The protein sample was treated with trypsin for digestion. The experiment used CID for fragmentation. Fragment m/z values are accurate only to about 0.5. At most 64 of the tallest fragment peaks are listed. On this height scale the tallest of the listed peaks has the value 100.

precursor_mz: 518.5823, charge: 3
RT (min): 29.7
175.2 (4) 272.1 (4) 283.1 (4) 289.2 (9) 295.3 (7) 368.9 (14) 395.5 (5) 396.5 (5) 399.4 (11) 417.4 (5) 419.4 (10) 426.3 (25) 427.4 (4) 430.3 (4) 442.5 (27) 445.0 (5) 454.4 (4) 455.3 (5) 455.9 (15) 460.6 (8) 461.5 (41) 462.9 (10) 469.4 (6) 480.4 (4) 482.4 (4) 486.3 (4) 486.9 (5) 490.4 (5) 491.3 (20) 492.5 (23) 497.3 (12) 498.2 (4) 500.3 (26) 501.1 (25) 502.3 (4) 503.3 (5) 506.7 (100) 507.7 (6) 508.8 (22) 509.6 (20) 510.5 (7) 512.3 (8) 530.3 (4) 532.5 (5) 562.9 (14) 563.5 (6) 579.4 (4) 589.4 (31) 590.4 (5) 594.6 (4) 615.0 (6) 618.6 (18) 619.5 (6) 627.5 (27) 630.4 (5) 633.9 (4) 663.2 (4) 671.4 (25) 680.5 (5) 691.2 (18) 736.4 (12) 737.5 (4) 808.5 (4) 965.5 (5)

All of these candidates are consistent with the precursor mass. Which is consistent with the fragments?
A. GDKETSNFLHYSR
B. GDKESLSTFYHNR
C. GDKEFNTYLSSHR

Which one? B, GDKESLSTFYHNR.

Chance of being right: 99%
Peak annotations: 175.2: y1, 289.2: y2, 426.3: y3, 589.4: y4, 736.4: y5, 368.9: y5 2+, 419.4: y6 2+, 462.9: y7 2+, 562.9: y9 2+, 627.5: y10 2+, 461.5: y11 3+, 430.3: b4, 630.4: b6, 965.5: b9, 618.6: y10-H2O 2+, 500.3: b5-NH3, 427.4: y3 M+1, 590.4: y4 M+1, 737.5: y5 M+1